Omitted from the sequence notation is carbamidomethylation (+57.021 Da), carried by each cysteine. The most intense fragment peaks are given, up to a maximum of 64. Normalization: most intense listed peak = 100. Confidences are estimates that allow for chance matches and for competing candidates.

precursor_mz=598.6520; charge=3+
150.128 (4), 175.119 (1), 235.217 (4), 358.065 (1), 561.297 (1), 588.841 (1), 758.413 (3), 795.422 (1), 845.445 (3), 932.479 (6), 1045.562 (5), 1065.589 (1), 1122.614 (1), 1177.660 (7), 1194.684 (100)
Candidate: IGGSEWVVK[Carbamyl]AQVHAGGR
Probability correct: 35%
Observed mass: 1792.934 Da
Peak labels: y1 175.119; y8 795.422; y10 1065.589

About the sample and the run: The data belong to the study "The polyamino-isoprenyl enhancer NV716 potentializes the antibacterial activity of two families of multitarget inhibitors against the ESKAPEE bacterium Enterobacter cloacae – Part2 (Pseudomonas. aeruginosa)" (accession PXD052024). The sample derives from Pseudomonas aeruginosa BWHPSA046. Experimental condition: strain: PAO1; material: total cell lysate; extract: streptavidin enrichment of desthiobiotin-clicked proteins. Protease used: trypsin. The instrument in this experiment was Q Exactive Plus. Peaks come from MaxQuant's processed lists, in which most multiply charged fragments are given as 1+.